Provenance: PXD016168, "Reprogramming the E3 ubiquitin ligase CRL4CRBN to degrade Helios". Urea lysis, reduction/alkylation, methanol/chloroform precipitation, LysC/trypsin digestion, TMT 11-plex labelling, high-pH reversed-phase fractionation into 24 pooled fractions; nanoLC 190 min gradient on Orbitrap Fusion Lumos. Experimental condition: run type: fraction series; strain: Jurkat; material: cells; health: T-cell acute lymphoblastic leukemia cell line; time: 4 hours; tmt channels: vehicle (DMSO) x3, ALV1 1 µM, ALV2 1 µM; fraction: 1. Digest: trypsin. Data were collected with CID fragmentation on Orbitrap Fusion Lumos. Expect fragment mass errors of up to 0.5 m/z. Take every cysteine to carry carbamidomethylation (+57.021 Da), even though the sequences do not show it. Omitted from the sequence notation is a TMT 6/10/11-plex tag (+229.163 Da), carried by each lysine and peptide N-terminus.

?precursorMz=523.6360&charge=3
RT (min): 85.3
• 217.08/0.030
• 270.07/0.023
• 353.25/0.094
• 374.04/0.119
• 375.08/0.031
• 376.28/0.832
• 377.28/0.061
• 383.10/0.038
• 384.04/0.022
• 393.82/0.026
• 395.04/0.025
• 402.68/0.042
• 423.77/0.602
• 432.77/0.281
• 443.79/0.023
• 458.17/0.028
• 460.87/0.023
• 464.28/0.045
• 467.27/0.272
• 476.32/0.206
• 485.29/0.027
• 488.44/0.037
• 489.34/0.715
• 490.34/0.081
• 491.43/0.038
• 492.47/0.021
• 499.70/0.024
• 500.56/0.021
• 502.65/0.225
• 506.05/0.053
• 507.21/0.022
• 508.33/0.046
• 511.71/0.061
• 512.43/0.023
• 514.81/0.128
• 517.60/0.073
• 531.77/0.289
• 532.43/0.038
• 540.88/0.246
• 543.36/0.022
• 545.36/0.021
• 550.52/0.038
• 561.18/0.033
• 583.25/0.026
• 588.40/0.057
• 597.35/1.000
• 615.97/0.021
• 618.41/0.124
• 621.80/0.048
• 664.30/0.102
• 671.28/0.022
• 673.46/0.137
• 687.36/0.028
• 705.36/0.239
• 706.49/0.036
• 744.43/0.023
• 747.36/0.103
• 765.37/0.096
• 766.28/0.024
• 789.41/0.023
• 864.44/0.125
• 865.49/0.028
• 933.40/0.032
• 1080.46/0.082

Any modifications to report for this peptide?
Negative.

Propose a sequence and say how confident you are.
  AYEASLSEIK | 99%

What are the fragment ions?
y4 2+ 353.25
y1 376.28
y1 M+1 377.28
b6-H2O 2+ 423.77
b6 2+ 432.77
b2 464.28
b7-H2O 2+ 467.27
b7 2+ 476.32
y2 489.34
y2 M+1 490.34
b8-H2O 2+ 531.77
b8 2+ 540.88
b9 2+ 597.35
y3 618.41
b4 664.30
y4-H2O 687.36
y4 705.36
y4 M+1 706.49
b6 864.44
b6 M+1 865.49
b8 1080.46

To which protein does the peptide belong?
Microtubule-associated tumor suppressor 1 (MTUS1, Q9ULD2), residues 1065 to 1074.

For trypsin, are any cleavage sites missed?
None were missed.

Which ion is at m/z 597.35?
The ion observed at m/z 597.35 is b9 2+. It represents the first 9 residues (AYEASLSEI), charge 2+.

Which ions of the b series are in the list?
b2, b4, b6, b7, b8 and b9.